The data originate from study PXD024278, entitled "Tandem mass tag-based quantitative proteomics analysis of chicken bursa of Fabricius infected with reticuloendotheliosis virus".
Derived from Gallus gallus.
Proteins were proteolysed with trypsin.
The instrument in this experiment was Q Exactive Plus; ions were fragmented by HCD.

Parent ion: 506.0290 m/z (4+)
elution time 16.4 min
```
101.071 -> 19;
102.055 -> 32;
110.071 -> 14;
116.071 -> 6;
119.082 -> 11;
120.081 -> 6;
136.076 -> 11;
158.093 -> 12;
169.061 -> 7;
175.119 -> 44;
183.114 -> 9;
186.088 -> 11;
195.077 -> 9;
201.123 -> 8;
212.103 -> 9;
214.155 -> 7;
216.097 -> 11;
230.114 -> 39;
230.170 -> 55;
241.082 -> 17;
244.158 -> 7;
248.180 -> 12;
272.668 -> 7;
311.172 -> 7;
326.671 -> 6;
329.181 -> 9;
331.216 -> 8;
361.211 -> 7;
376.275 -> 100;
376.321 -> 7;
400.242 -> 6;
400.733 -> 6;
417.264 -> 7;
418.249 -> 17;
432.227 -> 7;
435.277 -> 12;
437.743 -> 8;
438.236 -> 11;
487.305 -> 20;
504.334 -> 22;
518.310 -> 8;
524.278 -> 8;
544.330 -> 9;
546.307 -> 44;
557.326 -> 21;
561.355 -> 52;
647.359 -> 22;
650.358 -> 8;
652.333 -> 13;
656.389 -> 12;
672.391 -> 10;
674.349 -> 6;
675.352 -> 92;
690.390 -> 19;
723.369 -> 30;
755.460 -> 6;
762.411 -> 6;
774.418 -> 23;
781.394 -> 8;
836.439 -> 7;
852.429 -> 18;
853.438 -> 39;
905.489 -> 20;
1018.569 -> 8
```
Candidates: {"[TMT6plex]-TSQEVTQLSQEGQK[TMT6plex]": "almost certain"}
Modified residues: a TMT 6/10/11-plex tag on the N-terminus and a TMT 6/10/11-plex tag on K14
Chemical formula: C79[13C]8H147N21[15N]2O31
Theoretical neutral mass: 2020.0842 Da
Precursor mass error: +1.3 ppm
Explained intensity: 64%
Bonds covered: 11 of 13
Observed mass: 2020.087 Da
Identified fragments: imm(Q) (101.07), imm(E) (102.06), int(GQ-CO) (158.09), int(VT-H2O) (183.11), int(GQ) (186.09), int(VT) (201.12), int(TQ-H2O) (212.10), int(SQ) (216.10), int(TQ) (230.11), cleaved tag (230.17), y2-NH3++ (244.16), y3-NH3++ (272.67), int(VTQ-H2O) (311.17), int(VTQ) (329.18), b1 (331.22), y1 (376.28), b2-H2O (400.24), b2 (418.25), y2-NH3 (487.31), y2 (504.33), a3 (518.31), y3-NH3 (544.33), b3 (546.31), y3 (561.36), a4 (647.36), y4-H2O (672.39), b4 (675.35), y4 (690.39), b5 (774.42), y6 (905.49), y7 (1018.57)